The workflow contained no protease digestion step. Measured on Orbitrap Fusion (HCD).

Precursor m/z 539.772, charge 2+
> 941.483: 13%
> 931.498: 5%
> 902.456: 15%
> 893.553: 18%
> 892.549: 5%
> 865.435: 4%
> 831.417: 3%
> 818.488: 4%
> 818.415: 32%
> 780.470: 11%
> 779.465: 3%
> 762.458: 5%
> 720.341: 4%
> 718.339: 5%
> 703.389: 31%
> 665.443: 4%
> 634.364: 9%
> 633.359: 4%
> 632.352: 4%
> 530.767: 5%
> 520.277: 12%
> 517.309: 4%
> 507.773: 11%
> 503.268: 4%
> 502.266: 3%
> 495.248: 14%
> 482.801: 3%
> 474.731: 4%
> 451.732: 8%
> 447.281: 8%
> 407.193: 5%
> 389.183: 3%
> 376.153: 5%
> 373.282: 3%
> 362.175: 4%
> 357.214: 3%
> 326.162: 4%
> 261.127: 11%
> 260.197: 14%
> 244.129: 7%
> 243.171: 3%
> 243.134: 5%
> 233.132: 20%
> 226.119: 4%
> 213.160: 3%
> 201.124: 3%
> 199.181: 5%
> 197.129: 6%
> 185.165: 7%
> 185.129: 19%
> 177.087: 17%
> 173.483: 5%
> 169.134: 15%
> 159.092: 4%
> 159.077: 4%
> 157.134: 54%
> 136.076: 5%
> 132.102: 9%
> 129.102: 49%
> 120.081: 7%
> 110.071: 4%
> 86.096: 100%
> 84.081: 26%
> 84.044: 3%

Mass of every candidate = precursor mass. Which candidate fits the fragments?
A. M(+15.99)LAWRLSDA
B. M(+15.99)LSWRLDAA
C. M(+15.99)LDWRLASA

C
Series b and y, matched ions: 4 for A, 4 for B and 12 for C.

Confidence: high
Peak identities: 86.096 [imm. L/I]; 157.134 [int. LA-CO]; 159.077 [y2-H2O+]; 159.092 [imm. W]; 177.087 [y2+]; 185.129 [int. LA]; 197.129 [b2-CH4SO+]; 233.132 [a2+]; 261.127 [b2+]; 376.153 [b3+]; 451.732 [b7++]; 495.248 [b8++]; 507.773 [parent-CH4SO++]; 517.309 [y5+]; 530.767 [parent-H2O++]; 703.389 [y6+]; 718.339 [b5+]; 818.415 [y7+]; 831.417 [b6+]; 902.456 [b7+]; 931.498 [y8+]